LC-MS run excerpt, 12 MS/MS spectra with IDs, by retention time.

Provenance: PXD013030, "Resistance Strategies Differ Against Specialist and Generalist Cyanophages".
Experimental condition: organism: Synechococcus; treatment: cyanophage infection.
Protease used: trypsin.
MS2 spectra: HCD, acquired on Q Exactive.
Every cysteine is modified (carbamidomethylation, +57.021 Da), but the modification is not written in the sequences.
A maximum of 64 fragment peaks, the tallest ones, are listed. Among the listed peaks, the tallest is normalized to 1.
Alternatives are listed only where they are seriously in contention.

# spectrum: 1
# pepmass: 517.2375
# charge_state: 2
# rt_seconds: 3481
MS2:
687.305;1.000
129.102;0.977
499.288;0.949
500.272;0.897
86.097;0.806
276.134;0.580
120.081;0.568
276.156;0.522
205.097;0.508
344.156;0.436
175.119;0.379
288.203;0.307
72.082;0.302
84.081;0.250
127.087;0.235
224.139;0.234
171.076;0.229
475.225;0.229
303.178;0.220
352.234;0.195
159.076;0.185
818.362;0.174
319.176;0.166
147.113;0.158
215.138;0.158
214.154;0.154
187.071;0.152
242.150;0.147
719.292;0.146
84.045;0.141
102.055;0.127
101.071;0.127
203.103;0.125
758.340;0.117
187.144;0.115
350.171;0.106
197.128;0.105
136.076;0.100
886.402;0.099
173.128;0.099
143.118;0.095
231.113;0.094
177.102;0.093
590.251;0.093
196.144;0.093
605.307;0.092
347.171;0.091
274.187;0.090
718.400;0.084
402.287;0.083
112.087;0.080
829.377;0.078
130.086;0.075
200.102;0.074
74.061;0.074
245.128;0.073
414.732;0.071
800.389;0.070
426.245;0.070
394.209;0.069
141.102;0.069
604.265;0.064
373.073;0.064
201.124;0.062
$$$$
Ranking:
1) FGAAPDGDGAR 99%
Measured neutral mass: 1032.460 Da | Order not fixed by the main ion series: G7-D8, G9-A10
Annotated peaks: imm(R-NH3) (112.087) | imm(F) (120.081) | y1 (175.119) | a2 (177.102) | int(GAA) (200.102) | b2 (205.097) | b3 (276.134) | y3 (303.178) | a4 (319.176) | y7^2+ (344.156) | b4 (347.171) | y5 (475.225) | y6 (590.251) | y7 (687.305) | y8 (758.340) | y9 (829.377) | y10 (886.402)

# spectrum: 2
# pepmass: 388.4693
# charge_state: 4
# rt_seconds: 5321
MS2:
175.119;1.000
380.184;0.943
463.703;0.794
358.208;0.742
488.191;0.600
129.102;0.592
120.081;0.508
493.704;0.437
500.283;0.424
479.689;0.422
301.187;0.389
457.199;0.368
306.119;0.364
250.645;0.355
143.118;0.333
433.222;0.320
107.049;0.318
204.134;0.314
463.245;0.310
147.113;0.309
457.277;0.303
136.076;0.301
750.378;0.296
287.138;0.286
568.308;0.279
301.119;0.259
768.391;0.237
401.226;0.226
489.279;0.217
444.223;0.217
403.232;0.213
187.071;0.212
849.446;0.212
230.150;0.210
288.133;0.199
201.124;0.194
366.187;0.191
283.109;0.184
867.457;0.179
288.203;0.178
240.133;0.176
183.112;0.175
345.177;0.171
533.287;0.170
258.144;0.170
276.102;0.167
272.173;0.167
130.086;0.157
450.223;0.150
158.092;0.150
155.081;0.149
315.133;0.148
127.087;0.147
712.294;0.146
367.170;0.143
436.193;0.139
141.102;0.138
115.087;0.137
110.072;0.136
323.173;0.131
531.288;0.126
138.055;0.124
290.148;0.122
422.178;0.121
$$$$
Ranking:
1) EKPQVGEVVQVGPGK 99%
Measured neutral mass: 1549.848 Da | Order not fixed by the main ion series: E1-K2, P3-E7, V9-Q10
Annotated peaks: y1-H2O (129.102) | y1-NH3 (130.086) | y1 (147.113) | y2 (204.134) | a2 (230.150) | b2-H2O (240.133) | b2 (258.144) | y3 (301.187) | y4 (358.208) | y5 (457.277) | y6-NH3 (568.308) | b7-H2O (750.378) | b7 (768.391) | b8-H2O (849.446) | b8 (867.457)

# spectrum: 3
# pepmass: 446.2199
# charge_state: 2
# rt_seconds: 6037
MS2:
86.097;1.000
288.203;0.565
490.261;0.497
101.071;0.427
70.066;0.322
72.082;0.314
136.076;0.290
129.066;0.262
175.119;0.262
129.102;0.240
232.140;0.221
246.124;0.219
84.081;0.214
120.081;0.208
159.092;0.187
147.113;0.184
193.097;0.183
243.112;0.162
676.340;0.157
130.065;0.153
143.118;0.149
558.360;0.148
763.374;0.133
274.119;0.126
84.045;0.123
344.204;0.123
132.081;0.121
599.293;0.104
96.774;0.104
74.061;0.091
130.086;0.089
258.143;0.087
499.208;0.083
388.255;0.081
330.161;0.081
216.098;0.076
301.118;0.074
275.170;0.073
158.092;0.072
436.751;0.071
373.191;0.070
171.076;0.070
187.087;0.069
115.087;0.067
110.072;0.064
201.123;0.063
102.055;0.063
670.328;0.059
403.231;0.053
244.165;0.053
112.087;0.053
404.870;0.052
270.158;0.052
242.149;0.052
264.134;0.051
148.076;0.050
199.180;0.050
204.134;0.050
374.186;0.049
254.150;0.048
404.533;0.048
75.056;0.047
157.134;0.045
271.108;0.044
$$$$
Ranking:
1) GASWSDLR 99%
Measured neutral mass: 890.425 Da | Order not fixed by the main ion series: G1-A2
Annotated peaks: imm(L/I) (86.097) | a2 (101.071) | imm(R-NH3) (112.087) | b2 (129.066) | y1-NH3 (158.092) | imm(W) (159.092) | y1 (175.119) | b3 (216.098) | int(SW-CO) (246.124) | int(SW) (274.119) | y2 (288.203) | y5-NH3^2+ (330.161) | y3 (403.231) | y4 (490.261) | y5 (676.340) | y6 (763.374)

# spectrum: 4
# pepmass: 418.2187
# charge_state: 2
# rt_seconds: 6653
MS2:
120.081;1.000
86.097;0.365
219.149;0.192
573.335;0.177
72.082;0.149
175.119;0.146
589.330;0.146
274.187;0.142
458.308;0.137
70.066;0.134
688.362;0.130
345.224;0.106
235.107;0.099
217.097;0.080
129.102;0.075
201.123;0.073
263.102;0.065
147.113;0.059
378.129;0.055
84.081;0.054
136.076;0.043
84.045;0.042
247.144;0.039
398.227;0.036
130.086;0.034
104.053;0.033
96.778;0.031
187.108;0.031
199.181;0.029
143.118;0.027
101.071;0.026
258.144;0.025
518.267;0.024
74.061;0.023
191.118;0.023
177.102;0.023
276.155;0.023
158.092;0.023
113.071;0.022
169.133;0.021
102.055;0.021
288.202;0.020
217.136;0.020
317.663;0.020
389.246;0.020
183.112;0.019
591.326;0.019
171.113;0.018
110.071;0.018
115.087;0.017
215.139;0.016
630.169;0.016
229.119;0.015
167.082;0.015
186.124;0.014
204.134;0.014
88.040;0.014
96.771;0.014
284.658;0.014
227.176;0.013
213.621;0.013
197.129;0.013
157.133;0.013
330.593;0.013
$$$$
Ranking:
1) FDDLGLR 99%
Measured neutral mass: 834.423 Da | Order not fixed by the main ion series: none
Annotated peaks: imm(L/I) (86.097) | imm(D) (88.040) | imm(F) (120.081) | int(LG-CO) (143.118) | y1-NH3 (158.092) | int(LG) (171.113) | y1 (175.119) | int(DL-CO) (201.123) | int(DL) (229.119) | a2 (235.107) | b2 (263.102) | y2 (288.202) | y3 (345.224) | b3 (378.129) | y4 (458.308) | y5 (573.335) | y6 (688.362)

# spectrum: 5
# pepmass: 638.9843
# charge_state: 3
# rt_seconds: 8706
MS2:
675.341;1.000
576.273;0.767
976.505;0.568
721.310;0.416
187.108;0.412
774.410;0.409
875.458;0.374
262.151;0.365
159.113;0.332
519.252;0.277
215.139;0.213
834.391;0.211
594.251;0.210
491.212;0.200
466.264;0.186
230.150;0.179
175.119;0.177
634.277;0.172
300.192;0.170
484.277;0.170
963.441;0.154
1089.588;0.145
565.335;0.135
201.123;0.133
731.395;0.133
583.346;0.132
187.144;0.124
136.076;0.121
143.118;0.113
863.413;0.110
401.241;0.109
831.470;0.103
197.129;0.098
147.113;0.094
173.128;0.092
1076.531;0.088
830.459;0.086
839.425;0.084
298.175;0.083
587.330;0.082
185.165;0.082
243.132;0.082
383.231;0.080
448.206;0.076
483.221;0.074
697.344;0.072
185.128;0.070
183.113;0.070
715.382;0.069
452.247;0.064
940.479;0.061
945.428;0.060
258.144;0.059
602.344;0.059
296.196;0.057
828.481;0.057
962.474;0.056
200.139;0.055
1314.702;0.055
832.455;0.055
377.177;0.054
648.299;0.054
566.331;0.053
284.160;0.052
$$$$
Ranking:
1) AAPEQQTLLELSDTNER 90%
Measured neutral mass: 1913.931 Da | Order not fixed by the main ion series: A1-L8, T14-E16
Annotated peaks: y1 (175.119) | y4 (519.252) | y5 (634.277) | y6 (721.310) | y7 (834.391) | b8 (839.425) | y8-H2O (945.428) | y8 (963.441) | y9 (1076.531)

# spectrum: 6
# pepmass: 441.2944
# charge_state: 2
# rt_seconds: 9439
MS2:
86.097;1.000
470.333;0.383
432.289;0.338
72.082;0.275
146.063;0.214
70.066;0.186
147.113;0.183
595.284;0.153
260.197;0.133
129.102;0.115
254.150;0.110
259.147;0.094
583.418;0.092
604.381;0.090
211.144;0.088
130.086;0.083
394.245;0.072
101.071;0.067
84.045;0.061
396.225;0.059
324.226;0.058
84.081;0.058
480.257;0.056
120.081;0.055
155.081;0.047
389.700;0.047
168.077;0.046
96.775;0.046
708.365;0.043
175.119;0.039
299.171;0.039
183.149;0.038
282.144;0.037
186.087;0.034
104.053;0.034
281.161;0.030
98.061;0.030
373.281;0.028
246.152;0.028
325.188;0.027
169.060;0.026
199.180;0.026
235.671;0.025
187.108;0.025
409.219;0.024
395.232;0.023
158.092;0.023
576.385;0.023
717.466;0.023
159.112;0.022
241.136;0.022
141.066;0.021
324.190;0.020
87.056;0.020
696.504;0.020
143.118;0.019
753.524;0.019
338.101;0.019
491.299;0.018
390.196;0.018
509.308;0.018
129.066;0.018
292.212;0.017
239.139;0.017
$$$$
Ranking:
1) QGILPLLK 99%
Measured neutral mass: 880.574 Da | Order not fixed by the main ion series: none
Annotated peaks: imm(P) (70.066) | imm(Q-NH3) (84.045) | imm(K-NH3) (84.081) | imm(L/I) (86.097) | a1 (101.071) | y1-H2O (129.102) | y1-NH3 (130.086) | y1 (147.113) | a2 (158.092) | b2-H2O (168.077) | b2-NH3 (169.060) | int(LP-CO) (183.149) | b2 (186.087) | int(LP) (211.144) | y4^2+ (235.671) | y2 (260.197) | b3-H2O (281.161) | b3-NH3 (282.144) | y5^2+ (292.212) | b3 (299.171) | int(ILP) (324.226) | y3 (373.281) | b4-H2O (394.245) | b4-NH3 (395.232) | precursor-H2O^2+ (432.289) | y4 (470.333) | b5-H2O (491.299) | b5 (509.308) | y5 (583.418) | b6-H2O (604.381) | y6 (696.504) | b7-H2O (717.466) | y7 (753.524)

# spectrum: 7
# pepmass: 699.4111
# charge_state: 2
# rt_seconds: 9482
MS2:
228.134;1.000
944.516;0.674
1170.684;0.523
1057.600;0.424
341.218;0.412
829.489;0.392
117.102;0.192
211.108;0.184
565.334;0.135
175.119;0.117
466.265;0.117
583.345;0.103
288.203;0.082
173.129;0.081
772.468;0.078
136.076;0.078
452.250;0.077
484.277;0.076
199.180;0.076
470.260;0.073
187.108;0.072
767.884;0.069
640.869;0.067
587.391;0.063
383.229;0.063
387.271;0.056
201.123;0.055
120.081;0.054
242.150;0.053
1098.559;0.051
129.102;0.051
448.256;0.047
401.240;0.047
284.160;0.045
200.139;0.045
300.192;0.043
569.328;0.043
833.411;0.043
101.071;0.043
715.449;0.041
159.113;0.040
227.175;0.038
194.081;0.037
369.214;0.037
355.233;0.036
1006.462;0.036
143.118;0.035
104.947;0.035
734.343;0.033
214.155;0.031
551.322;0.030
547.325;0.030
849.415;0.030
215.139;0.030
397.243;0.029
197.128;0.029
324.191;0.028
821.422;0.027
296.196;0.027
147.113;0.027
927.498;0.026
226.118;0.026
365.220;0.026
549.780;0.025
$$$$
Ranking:
1) VQLLDGGQSLVLR 99%
Measured neutral mass: 1396.808 Da | Order not fixed by the main ion series: V1-Q2, S9-L10
Annotated peaks: imm(Q) (101.071) | int(SL-CO) (173.129) | y1 (175.119) | int(LL-CO) (199.180) | a2 (200.139) | int(SL) (201.123) | b2-NH3 (211.108) | int(QL-CO) (214.155) | int(LL) (227.175) | b2 (228.134) | int(QL) (242.150) | y2 (288.203) | int(SLV) (300.192) | b3-NH3 (324.191) | b3 (341.218) | int(QLL) (355.233) | y3 (387.271) | int(QLLD) (470.260) | b5-H2O (551.322) | b5 (569.328) | y5 (587.391) | y12-H2O^2+ (640.869) | y6 (715.449) | y7 (772.468) | y8 (829.489) | y9 (944.516) | y10 (1057.600) | y11 (1170.684)

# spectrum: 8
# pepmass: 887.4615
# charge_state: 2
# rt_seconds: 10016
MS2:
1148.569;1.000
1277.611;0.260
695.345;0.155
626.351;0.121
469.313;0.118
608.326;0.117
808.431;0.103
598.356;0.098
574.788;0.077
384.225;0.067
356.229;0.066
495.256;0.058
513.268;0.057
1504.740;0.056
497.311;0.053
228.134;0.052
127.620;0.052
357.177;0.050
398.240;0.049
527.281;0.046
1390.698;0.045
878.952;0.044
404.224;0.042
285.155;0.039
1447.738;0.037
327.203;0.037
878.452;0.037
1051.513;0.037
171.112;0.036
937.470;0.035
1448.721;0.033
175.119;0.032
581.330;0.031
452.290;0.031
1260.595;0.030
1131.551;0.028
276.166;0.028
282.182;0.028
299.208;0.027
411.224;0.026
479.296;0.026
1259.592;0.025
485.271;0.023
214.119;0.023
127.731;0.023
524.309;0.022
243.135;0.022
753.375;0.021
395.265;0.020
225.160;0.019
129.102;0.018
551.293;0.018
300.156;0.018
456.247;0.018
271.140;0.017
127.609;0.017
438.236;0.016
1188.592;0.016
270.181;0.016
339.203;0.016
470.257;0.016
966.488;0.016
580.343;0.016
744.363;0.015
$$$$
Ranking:
1) LGVGGLEPNELSGFQTR 99%
Measured neutral mass: 1772.908 Da | Order not fixed by the main ion series: L1-G2, S12-G13
Annotated peaks: b2 (171.112) | y1 (175.119) | int(GVG) (214.119) | int(GGL) (228.134) | int(LE) (243.135) | b3 (270.181) | int(GVGG) (271.140) | y2 (276.166) | a4 (299.208) | int(GLE) (300.156) | b4 (327.203) | a5 (356.229) | int(NEL) (357.177) | b5 (384.225) | y3 (404.224) | a6 (469.313) | b6-H2O (479.296) | b6 (497.311) | y4 (551.293) | y10^2+ (574.788) | a7 (598.356) | b7 (626.351) | y6 (695.345) | y14-NH3^2+ (744.363) | y7 (808.431) | precursor-H2O^2+ (878.452) | precursor-NH3^2+ (878.952) | y8 (937.470) | b10 (966.488) | y9 (1051.513) | y10-NH3 (1131.551) | y10 (1148.569) | y11-H2O (1259.592) | y11-NH3 (1260.595) | y11 (1277.611) | y12 (1390.698) | y14 (1504.740)

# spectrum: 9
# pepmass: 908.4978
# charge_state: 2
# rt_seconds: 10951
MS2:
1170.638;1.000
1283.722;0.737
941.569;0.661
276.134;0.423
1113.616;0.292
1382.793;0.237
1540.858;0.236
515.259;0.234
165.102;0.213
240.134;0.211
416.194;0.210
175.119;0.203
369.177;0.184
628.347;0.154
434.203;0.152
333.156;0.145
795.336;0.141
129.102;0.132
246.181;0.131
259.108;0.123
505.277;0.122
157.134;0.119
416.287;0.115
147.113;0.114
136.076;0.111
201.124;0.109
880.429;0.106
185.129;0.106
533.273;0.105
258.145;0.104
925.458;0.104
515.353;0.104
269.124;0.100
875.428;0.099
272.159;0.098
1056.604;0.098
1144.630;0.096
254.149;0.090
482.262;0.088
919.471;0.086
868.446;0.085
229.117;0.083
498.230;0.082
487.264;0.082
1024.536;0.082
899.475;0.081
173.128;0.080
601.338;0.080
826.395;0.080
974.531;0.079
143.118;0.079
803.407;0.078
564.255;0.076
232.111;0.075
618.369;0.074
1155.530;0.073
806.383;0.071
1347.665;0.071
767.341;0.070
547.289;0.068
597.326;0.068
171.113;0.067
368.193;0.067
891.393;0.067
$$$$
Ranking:
1) FQGTVLGGDPLTDVAVVK 99%
Measured neutral mass: 1814.981 Da | Order not fixed by the main ion series: F1-Q2, G8-D9, P10-D13, A15-V16
Annotated peaks: y1-H2O (129.102) | int(LG-CO) (143.118) | y1 (147.113) | int(LG) (171.113) | int(TV-CO) (173.128) | int(TV) (201.124) | int(GTV-H2O) (240.134) | y2 (246.181) | int(GTV) (258.145) | b2-NH3 (259.108) | b2 (276.134) | b3 (333.156) | b4-H2O (416.194) | y4 (416.287) | b4 (434.203) | a5 (505.277) | b5-H2O (515.259) | y5 (515.353) | b5 (533.273) | int(PLTDVA) (597.326) | b6-H2O (628.347) | b9 (875.428) | y9 (941.569) | y11 (1113.616) | y12 (1170.638) | y13 (1283.722) | y14 (1382.793) | y16 (1540.858)

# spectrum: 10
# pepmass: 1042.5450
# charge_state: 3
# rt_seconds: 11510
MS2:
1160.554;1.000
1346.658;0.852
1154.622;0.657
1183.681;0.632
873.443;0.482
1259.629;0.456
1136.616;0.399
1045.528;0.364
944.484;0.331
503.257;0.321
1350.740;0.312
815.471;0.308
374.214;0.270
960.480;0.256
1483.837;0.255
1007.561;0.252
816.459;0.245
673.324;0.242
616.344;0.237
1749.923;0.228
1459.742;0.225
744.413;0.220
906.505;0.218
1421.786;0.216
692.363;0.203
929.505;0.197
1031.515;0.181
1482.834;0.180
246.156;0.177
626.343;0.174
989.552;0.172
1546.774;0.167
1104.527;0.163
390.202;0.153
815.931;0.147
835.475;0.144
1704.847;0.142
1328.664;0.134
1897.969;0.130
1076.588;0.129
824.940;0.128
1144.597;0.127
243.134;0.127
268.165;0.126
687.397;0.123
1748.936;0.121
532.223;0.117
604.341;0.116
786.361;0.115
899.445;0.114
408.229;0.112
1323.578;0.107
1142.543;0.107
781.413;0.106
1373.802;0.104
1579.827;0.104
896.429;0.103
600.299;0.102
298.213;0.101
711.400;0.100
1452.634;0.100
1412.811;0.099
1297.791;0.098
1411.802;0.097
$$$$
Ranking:
1) LIEAGHTIATFPVAGTSLSVDTAEQLEQAR 98%
Measured neutral mass: 3124.613 Da | Order not fixed by the main ion series: L1-I8, G15-T16, E24-Q25, A29-R30
Annotated peaks: int(IE) (243.134) | y2 (246.156) | int(PVA) (268.165) | y3 (374.214) | y4 (503.257) | y5 (616.344) | b12^2+ (626.343) | b14^2+ (711.400) | b16-H2O^2+ (781.413) | b17-H2O^2+ (824.940) | b8 (835.475) | y7 (873.443) | b9 (906.505) | y8 (944.484) | b10-H2O (989.552) | b10 (1007.561) | y9 (1045.528) | b11-H2O (1136.616) | y10-H2O (1142.543) | b11 (1154.622) | y10 (1160.554) | y11 (1259.629) | y12-H2O (1328.664) | y12 (1346.658) | b13 (1350.740) | b14 (1421.786) | y13 (1459.742) | y14 (1546.774) | y16 (1704.847)

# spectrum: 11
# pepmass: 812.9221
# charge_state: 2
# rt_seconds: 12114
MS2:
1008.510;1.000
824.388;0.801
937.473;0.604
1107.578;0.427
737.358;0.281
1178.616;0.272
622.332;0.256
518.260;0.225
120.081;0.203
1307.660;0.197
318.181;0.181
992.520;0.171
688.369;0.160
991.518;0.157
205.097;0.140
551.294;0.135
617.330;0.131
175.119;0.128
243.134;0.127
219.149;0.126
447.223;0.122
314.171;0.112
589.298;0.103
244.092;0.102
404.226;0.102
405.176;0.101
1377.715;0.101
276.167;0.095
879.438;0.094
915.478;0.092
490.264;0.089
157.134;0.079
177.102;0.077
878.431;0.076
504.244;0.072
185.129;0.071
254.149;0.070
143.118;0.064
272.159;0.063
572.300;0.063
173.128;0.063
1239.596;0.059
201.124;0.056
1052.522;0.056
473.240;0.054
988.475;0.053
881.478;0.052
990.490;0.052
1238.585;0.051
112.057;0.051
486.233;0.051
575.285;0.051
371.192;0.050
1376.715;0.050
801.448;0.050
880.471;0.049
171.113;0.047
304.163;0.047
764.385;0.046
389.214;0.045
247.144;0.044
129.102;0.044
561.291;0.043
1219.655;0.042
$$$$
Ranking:
1) GFIEAVALSDAFQTR 99%
Measured neutral mass: 1623.830 Da | Order not fixed by the main ion series: G1-F2
Annotated peaks: imm(F) (120.081) | int(AV-CO) (143.118) | int(AL-CO) (157.134) | int(AV) (171.113) | int(LS-CO) (173.128) | y1 (175.119) | a2 (177.102) | int(AL) (185.129) | int(LS) (201.124) | b2 (205.097) | int(IE) (243.134) | int(ALS-H2O) (254.149) | int(ALS) (272.159) | y2 (276.167) | int(IEA) (314.171) | b3 (318.181) | int(EAVA) (371.192) | y3 (404.226) | b4 (447.223) | a5 (490.264) | b5 (518.260) | y4 (551.294) | b6 (617.330) | y5 (622.332) | b7 (688.369) | y6 (737.358) | b8 (801.448) | y7 (824.388) | y8 (937.473) | y9 (1008.510) | y10 (1107.578) | y11 (1178.616) | y12 (1307.660)

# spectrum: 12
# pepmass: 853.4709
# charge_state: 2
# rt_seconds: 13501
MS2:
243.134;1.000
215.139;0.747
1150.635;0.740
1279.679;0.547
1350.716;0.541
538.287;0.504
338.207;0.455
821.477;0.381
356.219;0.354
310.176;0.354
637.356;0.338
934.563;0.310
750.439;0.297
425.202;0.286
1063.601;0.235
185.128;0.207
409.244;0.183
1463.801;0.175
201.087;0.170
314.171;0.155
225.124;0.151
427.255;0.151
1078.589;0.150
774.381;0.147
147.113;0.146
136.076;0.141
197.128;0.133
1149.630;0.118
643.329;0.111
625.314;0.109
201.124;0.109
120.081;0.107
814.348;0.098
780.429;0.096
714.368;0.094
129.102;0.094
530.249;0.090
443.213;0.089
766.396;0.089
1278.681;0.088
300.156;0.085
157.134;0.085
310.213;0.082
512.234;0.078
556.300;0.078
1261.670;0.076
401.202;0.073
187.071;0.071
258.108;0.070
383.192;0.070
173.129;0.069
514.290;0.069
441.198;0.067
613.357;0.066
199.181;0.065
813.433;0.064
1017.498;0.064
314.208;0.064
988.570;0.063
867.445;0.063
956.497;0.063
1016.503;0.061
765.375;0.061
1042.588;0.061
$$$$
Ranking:
1) ELLAESELALVLDYK 99%
Measured neutral mass: 1704.927 Da | Order not fixed by the main ion series: E1-L2
Annotated peaks: y1-H2O (129.102) | imm(Y) (136.076) | y1 (147.113) | int(LA-CO) (157.134) | int(LA) (185.128) | int(AE) (201.087) | a2 (215.139) | b2-H2O (225.124) | b2 (243.134) | y2 (310.176) | int(LAE) (314.171) | b3-H2O (338.207) | b3 (356.219) | int(LAES) (401.202) | b4-H2O (409.244) | y3 (425.202) | b4 (427.255) | y4 (538.287) | b5 (556.300) | b6-H2O (625.314) | y5 (637.356) | b6 (643.329) | y6 (750.439) | y14-NH3^2+ (780.429) | y7 (821.477) | b8-H2O (867.445) | y8 (934.563) | b9 (956.497) | y9 (1063.601) | y10 (1150.635) | y11-H2O (1261.670) | y11 (1279.679) | y12 (1350.716) | y13 (1463.801)